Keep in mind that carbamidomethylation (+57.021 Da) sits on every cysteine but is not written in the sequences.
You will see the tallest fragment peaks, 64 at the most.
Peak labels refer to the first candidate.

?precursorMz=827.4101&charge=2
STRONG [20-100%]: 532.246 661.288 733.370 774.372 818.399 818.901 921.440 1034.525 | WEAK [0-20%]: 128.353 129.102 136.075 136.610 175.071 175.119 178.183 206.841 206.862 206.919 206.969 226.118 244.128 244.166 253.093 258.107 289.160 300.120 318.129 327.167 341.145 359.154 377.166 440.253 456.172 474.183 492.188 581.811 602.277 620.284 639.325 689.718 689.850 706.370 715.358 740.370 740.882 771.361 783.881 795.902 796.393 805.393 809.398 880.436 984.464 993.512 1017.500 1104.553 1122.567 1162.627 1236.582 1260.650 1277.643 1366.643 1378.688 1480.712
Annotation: 175.119 y1 +R | 289.160 y2 +N | 532.246 y4 +NE | 661.288 y5 +E | 774.372 y6 +L | 921.440 y7 +F | 1034.525 y8 +I | 1162.627 y9 +K | 581.811 y9++ | 1277.643 y10 +D | 639.325 y10++ | 1378.688 y11 +T | 689.850 y11++ | 377.166 b4 | 492.188 b5 +D | 620.284 b6 +K | 733.370 b7 +I | 880.436 b8 +F | 993.512 b9 +L | 1122.567 b10 +E | 1017.500 y8-NH3 | 258.107 b3-H2O | 359.154 b4-H2O | 474.183 b5-H2O | 602.277 b6-H2O | 715.358 b7-H2O | 1104.553 b10-H2O | 818.399 precursor-H2O++ | 818.901 precursor-NH3++ | 175.071 SS internal | 244.128 DK internal
Likeliest peptide: TSSTDKIFLENENR (low); or TSTSDKIFLENENR (very low)
The peaks leave doubt about the order of one residue pair.

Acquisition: The peptides result from digestion with trypsin. The measurements used Q Exactive HF as the mass spectrometer and HCD for fragmentation.